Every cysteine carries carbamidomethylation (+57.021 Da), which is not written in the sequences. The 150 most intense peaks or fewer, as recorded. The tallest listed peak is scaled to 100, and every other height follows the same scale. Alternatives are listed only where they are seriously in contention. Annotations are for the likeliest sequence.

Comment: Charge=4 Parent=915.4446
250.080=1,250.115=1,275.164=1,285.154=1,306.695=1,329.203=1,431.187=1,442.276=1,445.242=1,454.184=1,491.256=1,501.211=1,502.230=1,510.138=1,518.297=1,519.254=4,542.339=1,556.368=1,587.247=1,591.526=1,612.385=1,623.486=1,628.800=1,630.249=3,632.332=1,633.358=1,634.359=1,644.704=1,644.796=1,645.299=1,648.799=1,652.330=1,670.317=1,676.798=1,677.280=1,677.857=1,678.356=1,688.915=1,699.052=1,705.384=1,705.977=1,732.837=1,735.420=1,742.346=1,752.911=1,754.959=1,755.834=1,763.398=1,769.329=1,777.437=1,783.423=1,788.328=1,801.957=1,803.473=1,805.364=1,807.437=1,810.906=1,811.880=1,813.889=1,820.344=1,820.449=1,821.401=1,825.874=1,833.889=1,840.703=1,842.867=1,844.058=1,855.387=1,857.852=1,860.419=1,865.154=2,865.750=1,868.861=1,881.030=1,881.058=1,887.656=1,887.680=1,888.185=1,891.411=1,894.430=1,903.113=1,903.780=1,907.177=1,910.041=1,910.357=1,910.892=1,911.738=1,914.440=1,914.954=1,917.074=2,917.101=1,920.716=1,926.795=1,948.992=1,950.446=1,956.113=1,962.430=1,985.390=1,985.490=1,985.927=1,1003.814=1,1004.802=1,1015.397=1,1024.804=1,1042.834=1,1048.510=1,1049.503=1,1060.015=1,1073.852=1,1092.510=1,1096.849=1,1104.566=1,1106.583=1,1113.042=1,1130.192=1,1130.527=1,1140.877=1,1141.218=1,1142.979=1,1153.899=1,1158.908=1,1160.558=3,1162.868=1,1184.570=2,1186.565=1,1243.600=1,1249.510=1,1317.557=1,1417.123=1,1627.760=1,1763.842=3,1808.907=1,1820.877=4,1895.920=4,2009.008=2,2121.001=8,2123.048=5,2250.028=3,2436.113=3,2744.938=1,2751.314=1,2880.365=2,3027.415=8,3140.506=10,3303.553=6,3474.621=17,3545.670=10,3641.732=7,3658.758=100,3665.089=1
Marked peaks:
m/z 442.276: y4
m/z 612.385: y6
m/z 306.695: y6++
m/z 1104.566: y10
m/z 677.857: y12++
m/z 1808.907: y16
m/z 1895.920: y17
m/z 2009.008: y18
m/z 2123.048: y19
m/z 1243.600: y22++
m/z 2751.314: y24
m/z 2880.365: y25
m/z 3027.415: y26
m/z 3140.506: y27
m/z 3303.553: y28
m/z 3474.621: y30
m/z 3545.670: y31
m/z 519.254: b5
m/z 632.332: b6
m/z 644.796: b11++
m/z 825.874: b14++
m/z 1763.842: b15
m/z 502.230: b5-NH3
m/z 3658.758: precursor
m/z 501.211: HDFT internal
m/z 645.299: b11++ 13C
m/z 678.356: y12++ 13C
Call: LAGNYLFEQHDFTNISNPNEHIDFETGLGLPR
Probability: 0.90
Chemical formula: C164H240N44O52 | Calculated mass: 3657.7488 Da | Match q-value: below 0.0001 | Protein: TonB-dependent outer membrane receptor ChvT (chvT, A0A0H3CCA6) | Location: 948-979 | Organism: Caulobacter vibrioides | Observed mass: 3657.749 Da | Stretches of unproven order: G3-N4, Q9-H10, F12-T13, N17-E20, H21-I22, D23-T26, G27-L28, G29-R32

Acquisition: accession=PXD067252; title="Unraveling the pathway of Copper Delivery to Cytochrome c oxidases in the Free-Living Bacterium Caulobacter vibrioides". Sample species: Caulobacter vibrioides NA1000. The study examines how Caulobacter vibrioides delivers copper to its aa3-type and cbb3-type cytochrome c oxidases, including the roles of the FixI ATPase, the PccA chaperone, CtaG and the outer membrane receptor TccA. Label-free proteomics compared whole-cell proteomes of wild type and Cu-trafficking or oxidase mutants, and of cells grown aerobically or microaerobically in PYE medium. Sample conditions: strain: NA1000; material: whole cells. The proteins had been digested by trypsin. MS instrument: timsTOF Pro.